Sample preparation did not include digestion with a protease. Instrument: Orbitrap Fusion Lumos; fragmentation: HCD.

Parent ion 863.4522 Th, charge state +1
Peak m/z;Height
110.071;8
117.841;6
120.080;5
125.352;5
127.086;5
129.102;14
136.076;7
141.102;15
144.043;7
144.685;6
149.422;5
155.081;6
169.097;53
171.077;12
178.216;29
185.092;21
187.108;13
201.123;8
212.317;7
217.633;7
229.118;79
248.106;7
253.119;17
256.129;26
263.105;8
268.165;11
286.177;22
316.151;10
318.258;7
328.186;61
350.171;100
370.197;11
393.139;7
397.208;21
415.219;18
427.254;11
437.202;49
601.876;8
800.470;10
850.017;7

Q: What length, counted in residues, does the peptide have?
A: 8 amino acid residues.

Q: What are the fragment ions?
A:
  253.12 y2 +AY
  350.17 y3 +P
  437.20 y4 +S
  229.12 b2 +VE
  328.19 b3 +V
  427.25 b4 +V
  201.12 a2
  141.10 int PA-28
  169.10 int PA
  185.09 int SP
  187.11 int VS
  256.13 int SPA
  268.17 int VVS-18
  286.18 int VVS
  415.22 int EVVS
  136.08 Imm-Y

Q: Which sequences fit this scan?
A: VEVVSPAY
Match probability: 0.95

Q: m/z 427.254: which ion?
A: Ion b4 is the peak at m/z 427.254: the first 4 residues (VEVV), charge 1+.

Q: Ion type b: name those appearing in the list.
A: b2, b3 and b4.

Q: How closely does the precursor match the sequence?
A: Computed m/z 863.4509, giving +1.5 ppm error.